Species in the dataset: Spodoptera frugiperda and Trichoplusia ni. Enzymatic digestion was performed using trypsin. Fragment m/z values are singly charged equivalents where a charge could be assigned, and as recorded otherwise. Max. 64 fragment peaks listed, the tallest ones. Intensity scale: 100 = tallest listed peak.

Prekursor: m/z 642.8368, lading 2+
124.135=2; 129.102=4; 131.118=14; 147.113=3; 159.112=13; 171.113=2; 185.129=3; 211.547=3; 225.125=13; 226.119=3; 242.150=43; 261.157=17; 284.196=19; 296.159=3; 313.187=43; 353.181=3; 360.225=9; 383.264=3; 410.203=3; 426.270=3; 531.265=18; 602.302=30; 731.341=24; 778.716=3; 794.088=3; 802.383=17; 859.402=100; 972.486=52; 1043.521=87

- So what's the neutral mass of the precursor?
  1283.659 Da, i.e. (m/z − 1.00728) × 2.

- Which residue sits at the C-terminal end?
  Arginine, i.e. R.

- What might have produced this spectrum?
  LQALGAEAGGGGAGR (99%)

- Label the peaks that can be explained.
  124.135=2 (?); 129.102=4 (?); 131.118=14 (?); 147.113=3 (?); 159.112=13 (?); 171.113=2 (internal LG); 185.129=3 (internal AL); 211.547=3 (?); 225.125=13 (b2-NH3); 226.119=3 (?); 242.150=43 (b2); 261.157=17 (?); 284.196=19 (?); 296.159=3 (b3-NH3); 313.187=43 (b3); 353.181=3 (?); 360.225=9 (?); 383.264=3 (?); 410.203=3 (?); 426.270=3 (b4); 531.265=18 (y7); 602.302=30 (y8); 731.341=24 (y9); 778.716=3 (?); 794.088=3 (?); 802.383=17 (y10); 859.402=100 (y11); 972.486=52 (y12); 1043.521=87 (y13)

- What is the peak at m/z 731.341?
  The ion y9 accounts for m/z 731.341: the last 9 residues (EAGGGGAGR), charge 1+.

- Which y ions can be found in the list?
  y7, y8, y9, y10, y11, y12 and y13.